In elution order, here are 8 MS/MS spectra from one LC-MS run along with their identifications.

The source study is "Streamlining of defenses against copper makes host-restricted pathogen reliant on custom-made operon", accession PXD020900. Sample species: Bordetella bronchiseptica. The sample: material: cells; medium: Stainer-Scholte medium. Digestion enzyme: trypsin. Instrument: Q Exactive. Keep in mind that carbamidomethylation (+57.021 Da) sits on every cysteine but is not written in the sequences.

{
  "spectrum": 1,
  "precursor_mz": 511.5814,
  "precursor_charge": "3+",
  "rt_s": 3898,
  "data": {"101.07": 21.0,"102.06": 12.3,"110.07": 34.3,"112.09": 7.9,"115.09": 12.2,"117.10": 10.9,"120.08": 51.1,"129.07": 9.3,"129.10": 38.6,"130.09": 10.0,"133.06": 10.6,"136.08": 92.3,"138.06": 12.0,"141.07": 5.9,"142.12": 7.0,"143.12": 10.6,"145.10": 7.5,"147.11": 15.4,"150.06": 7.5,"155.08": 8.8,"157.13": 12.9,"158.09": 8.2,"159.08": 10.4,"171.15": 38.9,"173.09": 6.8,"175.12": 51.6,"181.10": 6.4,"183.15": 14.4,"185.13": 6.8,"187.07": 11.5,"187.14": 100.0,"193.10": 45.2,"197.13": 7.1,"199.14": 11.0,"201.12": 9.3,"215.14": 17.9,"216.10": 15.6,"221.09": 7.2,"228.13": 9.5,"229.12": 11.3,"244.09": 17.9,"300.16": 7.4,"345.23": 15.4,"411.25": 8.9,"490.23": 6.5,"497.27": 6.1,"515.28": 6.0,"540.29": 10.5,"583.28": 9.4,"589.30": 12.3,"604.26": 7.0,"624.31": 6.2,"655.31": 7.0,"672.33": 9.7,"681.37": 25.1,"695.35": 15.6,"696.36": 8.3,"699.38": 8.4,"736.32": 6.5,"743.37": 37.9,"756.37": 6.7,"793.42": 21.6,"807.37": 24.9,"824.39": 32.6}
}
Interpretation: KGETVFDTDEHVR
Estimated confidence: very high, 99%
Explained peaks: 175.12 [y(1)], 411.25 [y(3)], 540.29 [y(4)], 655.31 [y(5)], 756.37 [y(6)], 515.28 [b(5)], 158.09 [y(1)-NH3], 497.27 [b(5)-H2O], 102.06 [imm(E)], 110.07 [imm(H)], 112.09 [imm(R-NH3)], 120.08 [imm(F)]

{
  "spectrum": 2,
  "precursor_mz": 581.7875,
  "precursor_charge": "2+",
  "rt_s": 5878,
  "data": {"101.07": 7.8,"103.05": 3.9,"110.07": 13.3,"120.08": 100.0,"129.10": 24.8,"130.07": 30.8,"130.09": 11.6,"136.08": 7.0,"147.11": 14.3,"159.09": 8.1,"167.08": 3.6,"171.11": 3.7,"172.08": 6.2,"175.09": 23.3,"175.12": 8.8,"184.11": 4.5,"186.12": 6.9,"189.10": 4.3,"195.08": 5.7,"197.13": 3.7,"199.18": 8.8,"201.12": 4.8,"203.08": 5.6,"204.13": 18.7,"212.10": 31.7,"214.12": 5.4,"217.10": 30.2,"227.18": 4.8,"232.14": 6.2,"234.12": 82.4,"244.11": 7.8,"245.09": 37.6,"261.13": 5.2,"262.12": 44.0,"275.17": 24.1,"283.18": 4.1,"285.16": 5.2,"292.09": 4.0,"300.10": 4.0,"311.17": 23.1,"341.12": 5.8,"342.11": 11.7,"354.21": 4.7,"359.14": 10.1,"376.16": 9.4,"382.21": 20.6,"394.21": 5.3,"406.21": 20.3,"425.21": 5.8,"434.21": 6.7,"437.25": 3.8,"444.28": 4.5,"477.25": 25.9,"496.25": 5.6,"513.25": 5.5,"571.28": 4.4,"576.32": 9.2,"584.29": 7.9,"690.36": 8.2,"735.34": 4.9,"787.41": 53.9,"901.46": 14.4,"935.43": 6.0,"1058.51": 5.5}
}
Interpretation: NFNPNVAMAGK
Estimated confidence: very high, 99%
Explained peaks: 147.11 [y(1)], 204.13 [y(2)], 275.17 [y(3)], 406.21 [y(4)], 477.25 [y(5)], 576.32 [y(6)], 690.36 [y(7)], 787.41 [y(8)], 394.21 [y(8) 2+], 901.46 [y(9)], 262.12 [b(2)], 376.16 [b(3)], 129.10 [y(1)-H2O], 130.09 [y(1)-NH3], 186.12 [y(2)-H2O], 244.11 [b(2)-H2O], 245.09 [b(2)-NH3], 359.14 [b(3)-NH3], 234.12 [a(2)], 171.11 [VA internal], 184.11 [NP-CO internal], 203.08 [AM internal], 212.10 [NP internal], 214.12 [NV internal], 285.16 [NVA internal], 311.17 [PNV internal], 382.21 [PNVA internal], 425.21 [NPNV internal], 513.25 [PNVAM internal], 584.29 [PNVAMA internal], 120.08 [imm(F)]

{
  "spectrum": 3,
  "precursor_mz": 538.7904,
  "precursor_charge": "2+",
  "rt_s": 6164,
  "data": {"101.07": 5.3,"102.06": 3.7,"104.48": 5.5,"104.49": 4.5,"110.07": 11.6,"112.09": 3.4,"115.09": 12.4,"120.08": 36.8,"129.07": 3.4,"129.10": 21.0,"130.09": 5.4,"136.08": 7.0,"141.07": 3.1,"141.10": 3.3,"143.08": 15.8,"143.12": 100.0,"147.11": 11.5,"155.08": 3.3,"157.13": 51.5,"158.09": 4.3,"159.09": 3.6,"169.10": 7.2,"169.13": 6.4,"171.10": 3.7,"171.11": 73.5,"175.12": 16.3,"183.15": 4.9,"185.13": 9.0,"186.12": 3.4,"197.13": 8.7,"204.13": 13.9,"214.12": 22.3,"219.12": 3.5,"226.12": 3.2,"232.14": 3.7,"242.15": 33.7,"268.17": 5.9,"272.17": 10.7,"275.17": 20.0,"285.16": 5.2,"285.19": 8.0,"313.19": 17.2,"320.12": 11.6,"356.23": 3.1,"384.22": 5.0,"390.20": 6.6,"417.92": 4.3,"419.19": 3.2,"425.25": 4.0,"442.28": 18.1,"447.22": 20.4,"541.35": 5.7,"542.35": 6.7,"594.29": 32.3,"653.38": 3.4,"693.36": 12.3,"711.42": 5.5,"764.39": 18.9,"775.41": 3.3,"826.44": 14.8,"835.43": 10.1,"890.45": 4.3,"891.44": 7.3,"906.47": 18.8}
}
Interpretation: AVAAAVFGDAGK
Estimated confidence: very high, 99%
Explained peaks: 147.11 [y(1)], 204.13 [y(2)], 275.17 [y(3)], 390.20 [y(4)], 447.22 [y(5)], 594.29 [y(6)], 693.36 [y(7)], 764.39 [y(8)], 835.43 [y(9)], 906.47 [y(10)], 171.11 [b(2)], 242.15 [b(3)], 313.19 [b(4)], 384.22 [b(5)], 129.10 [y(1)-H2O], 130.09 [y(1)-NH3], 186.12 [y(2)-H2O], 143.12 [a(2)], 285.19 [a(4)], 101.07 [AG-CO internal], 115.09 [AA-CO internal], 129.07 [AG internal], 143.08 [AA internal], 214.12 [AAA internal], 320.12 [FGD internal], 419.19 [VFGD internal], 120.08 [imm(F)]

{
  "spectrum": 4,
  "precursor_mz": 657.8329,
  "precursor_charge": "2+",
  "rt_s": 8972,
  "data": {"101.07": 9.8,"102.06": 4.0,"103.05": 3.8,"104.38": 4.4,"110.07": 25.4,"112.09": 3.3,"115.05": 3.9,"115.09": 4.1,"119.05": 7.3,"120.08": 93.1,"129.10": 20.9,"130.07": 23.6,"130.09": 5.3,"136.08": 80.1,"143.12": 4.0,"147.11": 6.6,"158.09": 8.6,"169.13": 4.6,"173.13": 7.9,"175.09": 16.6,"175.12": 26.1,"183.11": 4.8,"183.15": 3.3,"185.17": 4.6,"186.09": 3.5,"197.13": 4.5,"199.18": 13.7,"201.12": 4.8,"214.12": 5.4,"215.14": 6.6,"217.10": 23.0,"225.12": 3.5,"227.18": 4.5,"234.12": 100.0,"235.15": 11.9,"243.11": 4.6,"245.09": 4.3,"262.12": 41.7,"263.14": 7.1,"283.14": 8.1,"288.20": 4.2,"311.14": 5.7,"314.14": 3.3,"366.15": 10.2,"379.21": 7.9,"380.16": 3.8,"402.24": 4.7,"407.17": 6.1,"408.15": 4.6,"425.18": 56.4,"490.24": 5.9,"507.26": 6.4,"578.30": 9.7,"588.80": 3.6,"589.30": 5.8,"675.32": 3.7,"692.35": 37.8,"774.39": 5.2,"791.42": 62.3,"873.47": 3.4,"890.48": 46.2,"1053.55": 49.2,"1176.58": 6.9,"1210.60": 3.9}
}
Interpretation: NFYVVNAQGFR
Estimated confidence: very high, 99%
Explained peaks: 175.12 [y(1)], 379.21 [y(3)], 507.26 [y(4)], 578.30 [y(5)], 692.35 [y(6)], 791.42 [y(7)], 890.48 [y(8)], 1053.55 [y(9)], 262.12 [b(2)], 425.18 [b(3)], 158.09 [y(1)-NH3], 490.24 [y(4)-NH3], 675.32 [y(6)-NH3], 774.39 [y(7)-NH3], 245.09 [b(2)-NH3], 407.17 [b(3)-H2O], 408.15 [b(3)-NH3], 234.12 [a(2)], 186.09 [NA internal], 214.12 [VN internal], 263.14 [YV internal], 283.14 [FY-CO internal], 311.14 [FY internal], 314.14 [NAQ internal], 101.07 [imm(Q)], 112.09 [imm(R-NH3)], 120.08 [imm(F)], 136.08 [imm(Y)]

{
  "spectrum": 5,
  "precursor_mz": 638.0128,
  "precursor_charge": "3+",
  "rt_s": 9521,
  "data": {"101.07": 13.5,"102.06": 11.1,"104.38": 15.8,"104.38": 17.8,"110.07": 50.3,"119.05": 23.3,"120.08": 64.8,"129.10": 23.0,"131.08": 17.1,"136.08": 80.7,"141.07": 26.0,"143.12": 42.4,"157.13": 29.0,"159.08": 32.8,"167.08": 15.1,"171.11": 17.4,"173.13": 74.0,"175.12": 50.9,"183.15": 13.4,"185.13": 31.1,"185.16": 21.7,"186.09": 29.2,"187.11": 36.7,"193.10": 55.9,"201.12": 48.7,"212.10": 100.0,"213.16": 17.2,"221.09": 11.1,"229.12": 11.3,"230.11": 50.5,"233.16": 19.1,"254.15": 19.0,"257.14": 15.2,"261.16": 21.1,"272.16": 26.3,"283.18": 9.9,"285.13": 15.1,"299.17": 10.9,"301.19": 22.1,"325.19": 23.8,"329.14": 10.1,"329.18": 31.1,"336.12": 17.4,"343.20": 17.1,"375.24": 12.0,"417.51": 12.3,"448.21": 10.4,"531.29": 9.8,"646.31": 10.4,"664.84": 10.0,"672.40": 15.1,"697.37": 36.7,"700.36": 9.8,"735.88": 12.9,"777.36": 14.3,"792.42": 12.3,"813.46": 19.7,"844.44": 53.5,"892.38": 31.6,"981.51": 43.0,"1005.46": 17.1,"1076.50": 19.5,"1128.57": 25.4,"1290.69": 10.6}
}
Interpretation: ASAVLAASIFHFGQHTVR
Estimated confidence: very high, 99%
Explained peaks: 175.12 [y(1)], 375.24 [y(3)], 697.37 [y(6)], 844.44 [y(7)], 981.51 [y(8)], 1128.57 [y(9)], 664.84 [y(11) 2+], 700.36 [y(12) 2+], 735.88 [y(13) 2+], 792.42 [y(14) 2+], 159.08 [b(2)], 230.11 [b(3)], 329.18 [b(4)], 141.07 [b(2)-H2O], 212.10 [b(3)-H2O], 131.08 [a(2)], 301.19 [a(4)], 343.20 [LAAS internal], 101.07 [imm(Q)], 110.07 [imm(H)], 120.08 [imm(F)]
Looks chimeric with: SLALDMDLERN (2+, m/z 638.81): 201.12 [b(2)], 272.16 [b(3)], 531.29 [y(4)], 646.31 [y(5)], 777.36 [y(6)], 892.38 [y(7)], 1005.46 [y(8)], 1076.50 [y(9)]

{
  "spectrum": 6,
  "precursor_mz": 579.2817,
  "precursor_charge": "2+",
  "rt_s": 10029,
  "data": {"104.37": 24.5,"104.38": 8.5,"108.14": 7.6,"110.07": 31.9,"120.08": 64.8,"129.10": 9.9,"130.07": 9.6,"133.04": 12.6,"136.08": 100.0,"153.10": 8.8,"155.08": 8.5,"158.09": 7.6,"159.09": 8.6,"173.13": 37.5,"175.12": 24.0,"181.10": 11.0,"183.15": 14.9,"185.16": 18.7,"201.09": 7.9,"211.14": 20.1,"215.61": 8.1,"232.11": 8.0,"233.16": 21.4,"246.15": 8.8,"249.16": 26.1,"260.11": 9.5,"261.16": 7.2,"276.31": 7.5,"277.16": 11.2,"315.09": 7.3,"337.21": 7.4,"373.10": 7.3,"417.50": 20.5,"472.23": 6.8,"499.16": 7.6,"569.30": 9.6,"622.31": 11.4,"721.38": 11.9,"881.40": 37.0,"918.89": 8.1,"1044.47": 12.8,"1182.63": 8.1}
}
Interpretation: IYCVNWFR
Estimated confidence: very high, 99%
Explained peaks: 175.12 [y(1)], 622.31 [y(4)], 721.38 [y(5)], 881.40 [y(6)], 1044.47 [y(7)], 277.16 [b(2)], 158.09 [y(1)-NH3], 249.16 [a(2)], 232.11 [CV-CO internal], 260.11 [CV internal], 120.08 [imm(F)], 133.04 [imm(C(cam))], 136.08 [imm(Y)], 159.09 [imm(W)]

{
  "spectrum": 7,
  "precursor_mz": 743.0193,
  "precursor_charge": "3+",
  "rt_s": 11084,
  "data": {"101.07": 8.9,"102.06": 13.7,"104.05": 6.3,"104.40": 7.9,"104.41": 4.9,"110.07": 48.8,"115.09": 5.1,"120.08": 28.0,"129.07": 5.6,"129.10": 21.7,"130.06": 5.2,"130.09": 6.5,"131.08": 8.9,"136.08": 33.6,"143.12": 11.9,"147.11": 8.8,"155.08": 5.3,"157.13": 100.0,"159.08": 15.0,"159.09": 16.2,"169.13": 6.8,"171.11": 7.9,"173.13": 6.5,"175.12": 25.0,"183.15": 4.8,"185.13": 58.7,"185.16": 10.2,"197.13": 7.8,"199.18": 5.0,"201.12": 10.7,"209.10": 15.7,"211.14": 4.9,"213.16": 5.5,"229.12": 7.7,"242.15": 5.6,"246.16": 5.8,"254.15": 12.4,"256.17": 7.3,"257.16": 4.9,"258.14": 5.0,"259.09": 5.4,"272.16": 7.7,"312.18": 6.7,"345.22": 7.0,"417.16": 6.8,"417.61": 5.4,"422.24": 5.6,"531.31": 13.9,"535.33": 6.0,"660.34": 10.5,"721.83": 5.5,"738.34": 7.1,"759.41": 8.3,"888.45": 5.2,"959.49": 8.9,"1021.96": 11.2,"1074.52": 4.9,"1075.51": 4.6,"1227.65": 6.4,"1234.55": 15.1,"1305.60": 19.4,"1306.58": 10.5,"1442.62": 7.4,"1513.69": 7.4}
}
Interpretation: ALSAEELAHACDAEVEWVAR
Estimated confidence: very high, 99%
Explained peaks: 175.12 [y(1)], 246.16 [y(2)], 345.22 [y(3)], 531.31 [y(4)], 660.34 [y(5)], 759.41 [y(6)], 888.45 [y(7)], 959.49 [y(8)], 1074.52 [y(9)], 1234.55 [y(10)], 1305.60 [y(11)], 1442.62 [y(12)], 721.83 [y(12) 2+], 1513.69 [y(13)], 1021.96 [y(18) 2+], 185.13 [b(2)], 272.16 [b(3)], 254.15 [b(3)-H2O], 157.13 [a(2)], 131.08 [SA-CO internal], 143.12 [VA-CO internal], 159.08 [SA internal], 171.11 [VA internal], 173.13 [LS-CO internal], 201.12 [LS internal], 209.10 [AH internal], 229.12 [EV internal], 259.09 [EE internal], 417.16 [SAEE internal], 102.06 [imm(E)], 110.07 [imm(H)], 159.09 [imm(W)]

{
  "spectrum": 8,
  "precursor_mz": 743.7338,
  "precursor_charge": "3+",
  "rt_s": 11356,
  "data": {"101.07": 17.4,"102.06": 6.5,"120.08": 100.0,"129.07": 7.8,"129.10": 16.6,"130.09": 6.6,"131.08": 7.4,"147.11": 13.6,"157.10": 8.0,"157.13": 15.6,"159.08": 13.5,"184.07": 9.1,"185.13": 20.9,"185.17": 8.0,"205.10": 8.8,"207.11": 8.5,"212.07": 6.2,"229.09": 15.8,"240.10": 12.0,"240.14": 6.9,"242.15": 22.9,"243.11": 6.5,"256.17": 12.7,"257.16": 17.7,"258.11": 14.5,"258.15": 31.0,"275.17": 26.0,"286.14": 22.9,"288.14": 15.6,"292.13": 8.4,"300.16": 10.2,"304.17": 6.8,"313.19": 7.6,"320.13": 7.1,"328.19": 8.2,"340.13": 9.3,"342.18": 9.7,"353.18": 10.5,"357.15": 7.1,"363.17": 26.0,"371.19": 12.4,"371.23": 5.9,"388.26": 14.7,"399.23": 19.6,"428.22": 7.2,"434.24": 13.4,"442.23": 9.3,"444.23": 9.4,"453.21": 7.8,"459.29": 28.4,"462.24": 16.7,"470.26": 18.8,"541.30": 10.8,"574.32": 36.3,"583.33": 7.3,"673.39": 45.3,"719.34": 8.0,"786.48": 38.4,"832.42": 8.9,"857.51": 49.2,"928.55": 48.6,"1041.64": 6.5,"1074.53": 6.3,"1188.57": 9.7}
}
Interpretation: ASFGVEQLQNNLAALVDALQK
Estimated confidence: very high, 99%
Explained peaks: 147.11 [y(1)], 275.17 [y(2)], 388.26 [y(3)], 459.29 [y(4)], 574.32 [y(5)], 673.39 [y(6)], 786.48 [y(7)], 857.51 [y(8)], 928.55 [y(9)], 1041.64 [y(10)], 159.08 [b(2)], 363.17 [b(4)], 462.24 [b(5)], 719.34 [b(7)], 832.42 [b(8)], 1074.53 [b(10)], 1188.57 [b(11)], 129.10 [y(1)-H2O], 130.09 [y(1)-NH3], 257.16 [y(2)-H2O], 258.15 [y(2)-NH3], 371.23 [y(3)-NH3], 288.14 [b(3)-H2O], 444.23 [b(5)-H2O], 131.08 [a(2)], 434.24 [a(5)], 157.10 [GV internal], 157.13 [LA-CO internal], 185.13 [LA internal], 205.10 [FG internal], 229.09 [NN internal], 240.10 [EQ-H2O internal], 242.15 [QL internal], 243.11 [QN internal], 256.17 [LAA internal], 258.11 [EQ internal], 286.14 [GVE internal], 292.13 [SFG internal], 300.16 [DAL internal], 304.17 [FGV internal], 313.19 [ALQ internal], 328.19 [LVD internal], 342.18 [NNL internal], 353.18 [EQL-H2O internal], 357.15 [QNN internal], 371.19 [EQL internal], 399.23 [ALVD internal], 428.22 [DALQ internal], 470.26 [VEQL internal], 101.07 [imm(Q)], 102.06 [imm(E)], 120.08 [imm(F)]